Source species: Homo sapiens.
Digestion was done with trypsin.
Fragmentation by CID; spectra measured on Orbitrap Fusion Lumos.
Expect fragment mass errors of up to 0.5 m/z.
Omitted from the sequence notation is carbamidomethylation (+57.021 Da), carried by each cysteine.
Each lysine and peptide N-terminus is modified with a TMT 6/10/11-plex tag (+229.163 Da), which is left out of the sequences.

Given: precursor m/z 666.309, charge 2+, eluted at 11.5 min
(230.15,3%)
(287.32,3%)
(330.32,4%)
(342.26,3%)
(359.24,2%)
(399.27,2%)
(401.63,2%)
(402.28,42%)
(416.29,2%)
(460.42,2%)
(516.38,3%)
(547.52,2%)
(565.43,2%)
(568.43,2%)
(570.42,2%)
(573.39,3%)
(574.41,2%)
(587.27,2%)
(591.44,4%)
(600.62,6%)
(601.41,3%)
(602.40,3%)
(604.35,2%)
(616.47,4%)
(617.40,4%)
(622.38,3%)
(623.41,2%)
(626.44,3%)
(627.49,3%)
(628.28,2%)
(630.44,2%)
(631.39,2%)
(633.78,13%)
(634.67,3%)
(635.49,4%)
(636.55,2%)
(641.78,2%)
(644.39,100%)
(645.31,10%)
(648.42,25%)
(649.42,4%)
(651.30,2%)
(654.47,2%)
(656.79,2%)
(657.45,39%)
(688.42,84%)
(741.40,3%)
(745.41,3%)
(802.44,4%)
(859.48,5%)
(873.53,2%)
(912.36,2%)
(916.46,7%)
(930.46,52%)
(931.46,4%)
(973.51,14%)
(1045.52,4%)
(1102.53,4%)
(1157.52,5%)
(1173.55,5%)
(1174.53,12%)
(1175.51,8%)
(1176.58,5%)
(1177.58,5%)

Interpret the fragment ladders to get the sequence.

The uncharged mass of the precursor at m/z 666.309 (2+) is 1330.603 Da.

y series, reading in from the C-terminus, initial value water plus a proton (19.018):
y? 359.24: +340.22 = unidentified residues
y? 416.29: +57.05 = G
y? 587.27: +170.98 = a gap that fits G + N (order open)
y? 644.39: +57.12 = G
y? 873.53: +229.14 = a gap that fits D + N, or Q + T (order open)
y? 930.46: +56.93 = G
y? 1045.52: +115.06 = D
Spacing between the final y ion and MH+: 286.09 = G with the terminal +229.16

For the b series, read from the N-terminus and start from a proton (1.007):
b1 287.32: +286.31 = G with the terminal +229.16
b2 402.28: +114.96 = D
b? 516.38: +114.10 = maybe N, or G + G
b? 573.39: +57.01 = G
b? 688.42: +115.03 = D
b? 745.41: +56.99 = G
b? 802.44: +57.03 = G
b? 859.48: +57.04 = G
b? 916.46: +56.98 = G
b? 973.51: +57.05 = G
b? 1157.52: +184.01 = a gap that fits A + L/I, or P + S (order open)
Whole peptide (MH+, less water) minus the last b ion: 156.08 = R

Across the two ladders, b 516.38 to the complement of y 873.53: 57.29 = G

What the steps support is GDGGGDGGGGG[184.01 Da]R; they leave the rest open.

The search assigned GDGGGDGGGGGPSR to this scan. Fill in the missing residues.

184.01: PS, 184.085 by calculation
The peptide's calculated mass is 1330.606 Da.

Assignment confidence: firm, 99%
Fragment annotation:
* 287.32 = b1
* 342.26 = y3-NH3
* 359.24 = y3
* 399.27 = y4-NH3
* 402.28 = b2
* 416.29 = y4
* 516.38 = b4
* 570.42 = y7-NH3
* 573.39 = b5
* 587.27 = y7
* 626.44 = y8-H2O
* 644.39 = y8
* 645.31 = y8 iso1
* 657.45 = precursor-H2O++
* 688.42 = b6
* 741.40 = y9-H2O
* 745.41 = b7
* 802.44 = b8
* 859.48 = b9
* 873.53 = y11
* 916.46 = b10
* 930.46 = y12
* 931.46 = y12 iso1
* 973.51 = b11
* 1045.52 = y13
* 1157.52 = b13